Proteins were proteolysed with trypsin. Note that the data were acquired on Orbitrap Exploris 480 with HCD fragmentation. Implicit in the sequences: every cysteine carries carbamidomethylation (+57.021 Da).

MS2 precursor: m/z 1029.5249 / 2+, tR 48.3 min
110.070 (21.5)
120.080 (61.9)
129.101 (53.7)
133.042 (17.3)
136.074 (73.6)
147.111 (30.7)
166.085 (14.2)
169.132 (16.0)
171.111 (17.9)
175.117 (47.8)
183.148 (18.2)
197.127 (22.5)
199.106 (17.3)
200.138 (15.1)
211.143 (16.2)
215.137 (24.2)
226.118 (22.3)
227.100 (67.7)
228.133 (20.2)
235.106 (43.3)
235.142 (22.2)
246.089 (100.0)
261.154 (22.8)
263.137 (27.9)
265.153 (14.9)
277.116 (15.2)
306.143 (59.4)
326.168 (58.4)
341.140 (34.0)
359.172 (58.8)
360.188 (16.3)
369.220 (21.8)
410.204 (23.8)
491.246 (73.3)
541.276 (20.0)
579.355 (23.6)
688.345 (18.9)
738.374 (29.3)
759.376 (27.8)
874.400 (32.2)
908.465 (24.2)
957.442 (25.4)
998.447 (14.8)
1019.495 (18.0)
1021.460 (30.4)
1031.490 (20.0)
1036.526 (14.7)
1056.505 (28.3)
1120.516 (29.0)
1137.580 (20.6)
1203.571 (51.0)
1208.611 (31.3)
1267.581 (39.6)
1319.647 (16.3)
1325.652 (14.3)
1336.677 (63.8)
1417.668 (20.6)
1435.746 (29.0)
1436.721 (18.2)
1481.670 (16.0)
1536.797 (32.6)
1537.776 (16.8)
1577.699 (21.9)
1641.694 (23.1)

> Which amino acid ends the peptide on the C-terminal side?
Lysine, K.

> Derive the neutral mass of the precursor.
Subtract 1.00728 from the m/z and multiply the result by 2: 2057.035 Da.

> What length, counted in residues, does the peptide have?
Residue count: 19.

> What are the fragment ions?
  129.101 y1-H2O
  136.074 Imm-Y
  147.111 y1
  228.133 internal VGA
  246.089 b2
  261.154 y2
  359.172 b3
  738.374 y6
  908.465 y8
  1019.495 y9-NH3
  1036.526 y9
  1137.580 y10
  1208.611 y11
  1319.647 y13-NH3
  1336.677 y13
  1435.746 y14
  1536.797 y15

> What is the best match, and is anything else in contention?
MNIYTVGAATQGLSNYLNK (very strong)
Apparently also in the isolation window: YAALCDVFVM[Oxidation]DAFGTAHR, 2+, precursor 1030.47. Ions: y1 175.117, b2 235.106, b3 306.143, y5 541.276, y6 688.345, y10 1120.516, y11 1267.581, y13 1481.670, y14 1641.694